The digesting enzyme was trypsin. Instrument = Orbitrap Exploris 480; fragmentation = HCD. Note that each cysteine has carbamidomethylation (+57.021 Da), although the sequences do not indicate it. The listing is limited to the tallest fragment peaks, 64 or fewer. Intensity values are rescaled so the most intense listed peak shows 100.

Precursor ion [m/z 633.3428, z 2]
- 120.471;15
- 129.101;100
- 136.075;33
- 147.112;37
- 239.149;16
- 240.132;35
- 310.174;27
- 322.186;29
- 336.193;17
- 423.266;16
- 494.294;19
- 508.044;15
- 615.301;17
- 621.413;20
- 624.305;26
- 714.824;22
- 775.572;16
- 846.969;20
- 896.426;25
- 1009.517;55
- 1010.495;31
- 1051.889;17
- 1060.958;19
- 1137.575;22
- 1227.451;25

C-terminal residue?
The residue is lysine (K).

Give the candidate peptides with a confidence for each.
KQLTDADALYK [near certain]

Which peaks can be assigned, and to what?
y1-H2O 129.101
immonium Y 136.075
y1 147.112
b2-H2O 239.149
b2-NH3 240.132
y2 310.174
y3 423.266
y4 494.294
y8 896.426
y9 1009.517
y10 1137.575

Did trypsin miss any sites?
Yes, 1: after K1.

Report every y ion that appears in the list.
y1, y2, y3, y4, y8, y9 and y10.

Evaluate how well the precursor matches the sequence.
The expected m/z is 633.3404, making the error +3.7 ppm.